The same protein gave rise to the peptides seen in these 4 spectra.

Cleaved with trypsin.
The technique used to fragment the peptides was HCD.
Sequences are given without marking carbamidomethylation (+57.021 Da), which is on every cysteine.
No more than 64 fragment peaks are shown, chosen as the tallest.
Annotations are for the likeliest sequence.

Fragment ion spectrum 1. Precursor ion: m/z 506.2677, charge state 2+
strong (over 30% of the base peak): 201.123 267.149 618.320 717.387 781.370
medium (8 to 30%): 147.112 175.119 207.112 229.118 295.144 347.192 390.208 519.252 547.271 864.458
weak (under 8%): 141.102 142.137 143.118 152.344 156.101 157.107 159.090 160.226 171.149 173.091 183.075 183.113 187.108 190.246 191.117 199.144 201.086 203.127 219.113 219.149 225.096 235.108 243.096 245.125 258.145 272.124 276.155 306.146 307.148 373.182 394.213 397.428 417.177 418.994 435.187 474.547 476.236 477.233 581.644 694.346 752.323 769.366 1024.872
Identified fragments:
  175.119 y1 +R
  390.208 y3 +QS
  519.252 y4 +E
  618.320 y5 +V
  717.387 y6 +V
  864.458 y7 +F
  295.144 b2 +FF
  394.213 b3 +V
  157.107 y1-H2O
  245.125 y2-NH3
  373.182 y3-NH3
  267.149 a2
  171.149 internal VV-CO
  199.144 internal VV
Suggested sequence: FFVVEQSR [firm]
Likely also present: DISFAEAEK (2+, m/z 505.25): y1 147.112, b2 229.118, y2 276.155, y3 347.192, y4 476.236, y5 547.271, y7 781.370

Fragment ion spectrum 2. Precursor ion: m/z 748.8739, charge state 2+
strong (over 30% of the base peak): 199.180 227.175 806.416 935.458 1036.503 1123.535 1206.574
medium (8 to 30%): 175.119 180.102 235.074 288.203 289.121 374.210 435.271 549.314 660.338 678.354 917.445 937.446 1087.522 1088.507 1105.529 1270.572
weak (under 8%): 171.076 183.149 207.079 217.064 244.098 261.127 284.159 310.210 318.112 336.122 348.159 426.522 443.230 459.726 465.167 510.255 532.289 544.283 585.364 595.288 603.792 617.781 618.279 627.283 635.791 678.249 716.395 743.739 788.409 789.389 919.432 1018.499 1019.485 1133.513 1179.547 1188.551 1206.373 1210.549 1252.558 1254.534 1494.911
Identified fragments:
  175.119 y1 +R
  288.203 y2 +I
  435.271 y3 +F
  549.314 y4 +N
  678.354 y5 +E
  806.416 y6 +Q
  935.458 y7 +E
  1036.503 y8 +T
  1123.535 y9 +S
  1270.572 y10 +M(ox)
  635.791 y10++
  227.175 b2 +LI
  374.210 b3 +M(ox)
  532.289 y4-NH3
  788.409 y6-H2O
  789.389 y6-NH3
  917.445 y7-H2O
  1018.499 y8-H2O
  1019.485 y8-NH3
  1105.529 y9-H2O
  1206.574 y10-CH4SO
  1252.558 y10-H2O
  603.792 y10-CH4SO++
  310.210 b3-CH4SO
  443.230 b4-H2O
  544.283 b5-H2O
  199.180 a2
  207.079 internal M(ox)S-CO
  217.064 internal M(ox)S-H2O
  235.074 internal M(ox)S
  261.127 internal IM(ox)
  318.112 internal M(ox)ST-H2O
  336.122 internal M(ox)ST
  348.159 internal IM(ox)S
  465.167 internal M(ox)STE
Suggested sequence: LIM(ox)STEQENFIR [firm]

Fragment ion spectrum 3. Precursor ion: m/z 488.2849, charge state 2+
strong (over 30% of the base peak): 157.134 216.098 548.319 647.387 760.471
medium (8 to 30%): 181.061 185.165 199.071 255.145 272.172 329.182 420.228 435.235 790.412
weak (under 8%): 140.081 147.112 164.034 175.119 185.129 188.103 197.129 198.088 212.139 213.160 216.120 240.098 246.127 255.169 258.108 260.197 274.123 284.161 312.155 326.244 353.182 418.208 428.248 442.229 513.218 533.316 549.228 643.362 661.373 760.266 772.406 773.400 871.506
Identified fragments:
  175.119 y1 +R
  272.172 y2 +P
  435.235 y3 +Y
  548.319 y4 +I
  647.387 y5 +V
  760.471 y6 +I
  216.098 b2 +SQ
  329.182 b3 +I
  428.248 b4 +V
  255.145 y2-NH3
  418.208 y3-NH3
  871.506 y7-NH3
  198.088 b2-H2O
  199.071 b2-NH3
  312.155 b3-NH3
  188.103 a2
  185.165 internal IV-CO
  213.160 internal IV
  326.244 internal IVI
Suggested sequence: SQIVIYPR [firm]

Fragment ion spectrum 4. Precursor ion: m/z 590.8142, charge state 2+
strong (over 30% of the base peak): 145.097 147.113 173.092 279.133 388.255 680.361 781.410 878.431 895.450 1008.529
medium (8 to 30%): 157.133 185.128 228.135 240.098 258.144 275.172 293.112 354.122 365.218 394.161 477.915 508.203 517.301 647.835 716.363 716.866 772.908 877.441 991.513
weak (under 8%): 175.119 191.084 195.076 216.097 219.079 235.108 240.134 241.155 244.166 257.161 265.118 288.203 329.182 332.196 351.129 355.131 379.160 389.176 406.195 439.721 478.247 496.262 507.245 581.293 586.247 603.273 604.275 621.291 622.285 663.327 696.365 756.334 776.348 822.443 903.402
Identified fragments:
  147.113 y1 +K
  275.172 y2 +Q
  388.255 y3 +L
  517.301 y4 +E
  680.361 y5 +Y
  781.410 y6 +T
  895.450 y7 +N
  1008.529 y8 +L
  173.092 b2 +TA
  257.161 y2-H2O
  258.144 y2-NH3
  877.441 y7-H2O
  878.431 y7-NH3
  991.513 y8-NH3
  496.262 y8-NH3++
  776.348 b7-NH3
  145.097 a2
  157.133 internal AL-CO
  185.128 internal AL
  216.097 internal NT
  228.135 internal LN
  265.118 internal TY
  293.112 internal YE
  329.182 internal LNT
  379.160 internal NTY
  394.161 internal TYE
  406.195 internal YEL
  507.245 internal TYEL
  508.203 internal NTYE
Suggested sequence: TALNTYELQK [firm]

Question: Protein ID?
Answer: Uncharacterized protein (B9G79_08115, A0A1Z3NDD5, Bdellovibrio bacteriovorus).

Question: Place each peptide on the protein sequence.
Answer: LIMSTEQENFIR (39-50), SQIVIYPR (163-170), TALNTYELQK (598-607), FFVVEQSR (938-945).

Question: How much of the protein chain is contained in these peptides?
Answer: The coverage comes to 38 of 949 residues, or 4%.